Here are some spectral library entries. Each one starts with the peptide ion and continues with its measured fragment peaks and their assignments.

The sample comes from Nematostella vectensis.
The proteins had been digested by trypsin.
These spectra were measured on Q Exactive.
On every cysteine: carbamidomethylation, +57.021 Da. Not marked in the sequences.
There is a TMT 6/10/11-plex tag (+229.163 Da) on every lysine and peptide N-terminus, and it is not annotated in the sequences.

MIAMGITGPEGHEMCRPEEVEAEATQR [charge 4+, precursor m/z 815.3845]
104.053 0.14 <M immonium>; 110.071 0.16 <H immonium>; 143.117 0.06; 155.081 0.07 <internal-GP>; 175.118 0.18 <y1>; 195.087 0.06 <internal-GH>; 199.107 0.07 <internal-PE-CO>; 227.102 0.09 <internal-PE>; 230.169 0.12 <intact tag>; 254.149 0.06;
284.123 0.07 <internal-GPE>; 361.209 0.14 <b1>; 474.293 0.13 <b2>; 475.262 0.13 <y4>; 545.330 0.39 <b3>; 551.300 0.06; 650.369 0.07; 675.338 0.11 <y6>; 676.371 0.27 <b4>; 733.391 1.00 <b5>;
818.479 0.09 <a6>; 846.474 0.29 <b6>; 903.440 0.05; 929.512 0.07 <b7-H2O>; 947.521 0.18 <b7>; 986.533 0.05 <b8-H2O>; 1004.543 0.08 <b8>; 1258.586 0.10 <y11>; 1574.715 0.06 <y13>; 1705.755 0.19 <y14>;
1834.798 0.27 <y15>; 1971.857 0.22 <y16>; 2028.879 0.36 <y17>; 2139.909 0.07 <y18-H2O>; 2157.916 0.10 <y18>; 2254.973 0.36 <y19>; 2311.996 0.40 <y20>; 2413.043 0.28 <y21>; 2444.328 0.67; 3214.504 0.07
Confidence: 99%

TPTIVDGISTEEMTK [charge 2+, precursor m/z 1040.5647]
136.072 0.10; 138.054 0.13; 140.046 0.98; 150.054 0.14; 164.046 0.15; 168.065 0.27; 175.118 0.13; 176.159 0.34; 182.057 0.12; 188.159 0.12;
204.086 0.12; 230.169 1.00 <intact tag>; 266.077 0.20; 284.088 0.15; 287.190 0.16; 289.093 0.14; 303.222 0.33 <a1>; 307.104 0.40; 325.114 0.25; 331.216 0.82 <b1>;
351.198 0.12; 355.193 0.19; 369.208 0.23; 376.274 0.35 <y1>; 477.322 0.18 <y2>; 529.316 0.17 <b3>; 608.362 0.16 <y3>; 614.404 0.15 <a4>; 642.399 0.23 <b4>; 737.404 0.14 <y4>;
741.467 0.10 <b5>; 856.495 0.35 <b6>; 1054.524 0.32 <y7>; 1224.628 0.50 <y9>; 1339.656 0.26 <y10>; 1438.721 0.18 <y11>; 1749.904 0.30 <y14>; 1922.991 0.20; 2036.094 0.10; 2062.118 0.16
Confidence: 99%

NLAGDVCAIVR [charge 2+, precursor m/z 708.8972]
100.112 0.09; 110.071 0.28; 120.081 0.14; 133.043 0.21 <C(cam) immonium>; 136.075 0.15; 142.097 0.08; 158.092 0.08 <y1-NH3>; 175.118 0.86 <y1>; 176.159 0.23; 183.149 0.12;
188.159 0.09; 230.170 0.83 <intact tag>; 248.180 0.20; 257.161 0.14 <y2-NH3>; 272.170 0.10; 316.217 0.11 <a1>; 344.212 0.56 <b1>; 376.275 0.20; 400.229 0.13; 429.301 0.15 <a2>;
434.738 0.10; 457.296 0.24 <b2>; 528.333 0.20 <b3>; 554.313 0.10; 560.285 0.24; 673.368 0.15; 700.380 0.71 <b5>; 717.406 0.65 <y6>; 799.449 0.22 <b6>; 868.475 0.09;
887.464 0.18; 889.453 0.19 <y8>; 959.478 0.18 <b7>; 1030.514 0.38 <b8>; 1073.573 0.25 <y10>; 1143.600 0.14 <b9>; 1187.618 0.19; 1241.625 0.11; 1258.651 0.38; 1259.649 1.00
Confidence: 99%

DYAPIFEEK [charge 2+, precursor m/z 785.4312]
110.071 0.17; 120.080 0.09 <F immonium>; 140.046 0.12; 175.118 0.10; 176.159 0.18; 183.148 0.12; 188.159 0.12; 212.102 0.08; 230.169 1.00 <intact tag>; 248.180 0.08;
273.211 0.10; 345.195 0.71 <b1>; 376.274 0.47 <y1>; 442.321 0.09; 480.263 0.29 <a2>; 505.316 0.29 <y2>; 508.258 0.78 <b2>; 551.300 0.27 <a3>; 555.405 0.08; 579.295 0.84 <b3>;
634.357 0.19 <y3>; 676.347 0.13 <b4>; 684.445 0.12; 761.435 0.09 <a5>; 776.422 0.08 <prec-H2O++>; 781.425 0.37 <y4>; 789.430 0.24 <b5>; 798.489 0.17; 834.431 0.12; 894.509 0.07 <y5>;
936.498 0.12 <b6>; 991.561 0.91 <y6>; 1062.599 0.20 <y7>; 1065.539 0.15 <b7>; 1194.582 0.10 <b8>; 1225.659 0.20 <y8>; 1340.686 0.09; 1394.707 0.08; 1411.724 0.24; 1412.720 0.69
Confidence: 99%

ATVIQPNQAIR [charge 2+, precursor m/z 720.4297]
101.071 0.06 <Q immonium>; 110.071 0.07; 140.047 0.10; 158.092 0.06 <y1-NH3>; 175.118 0.45 <y1>; 188.159 0.09; 212.102 0.09 <internal-PN>; 229.129 0.08; 230.169 0.58 <intact tag>; 266.078 0.09;
271.175 0.05 <y2-NH3>; 273.211 0.20 <a1>; 284.088 0.05; 301.206 0.28 <b1>; 340.160 0.15 <internal-QPN>; 351.311 0.09; 374.259 0.06 <a2>; 402.254 0.27 <b2>; 411.197 0.09 <internal-PNQA>; 473.327 0.11 <a3>;
501.322 0.34 <b3>; 541.312 0.09; 576.831 0.06; 614.406 0.31 <b4>; 681.366 0.09 <y6-NH3>; 698.390 0.24 <y6>; 714.470 0.06 <a5>; 742.463 0.60 <b5>; 826.451 0.16 <y7>; 939.534 0.25 <y8>;
953.558 0.05 <b7>; 1038.602 0.15 <y9>; 1139.649 0.33 <y10>; 1152.654 0.06 <b9>; 1210.688 0.17; 1264.702 0.08; 1281.723 0.39; 1282.722 1.00; 1375.792 0.22; 1421.839 0.11
Confidence: 99%

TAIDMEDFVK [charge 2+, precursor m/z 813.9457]
110.071 0.20; 120.081 0.20 <F immonium>; 124.087 0.10; 136.075 0.08; 140.047 0.09; 158.136 0.06; 175.118 0.09; 176.159 0.27; 188.159 0.12; 230.169 1.00 <intact tag>;
248.180 0.07; 287.191 0.08; 303.222 0.12 <a1>; 331.217 0.28 <b1>; 374.259 0.10 <a2>; 376.275 0.70 <y1>; 402.254 0.36 <b2>; 475.342 0.17 <y2>; 487.342 0.08 <a3>; 515.337 0.21 <b3>;
622.410 0.56 <y3>; 630.364 0.56 <b4>; 737.435 0.13 <y4>; 761.404 0.12 <b5>; 804.938 0.11 <prec-H2O++>; 866.478 0.08 <y5>; 883.485 0.07; 890.445 0.13 <b6>; 940.509 0.09; 997.519 0.22 <y6>;
1005.473 0.56 <b7>; 1112.547 0.19 <y7>; 1152.538 0.16 <b8>; 1225.634 0.10 <y8>; 1251.607 0.12 <b9>; 1296.666 0.12 <y9>; 1397.706 0.08; 1451.725 0.12; 1468.747 0.25; 1469.747 0.56
Confidence: 99%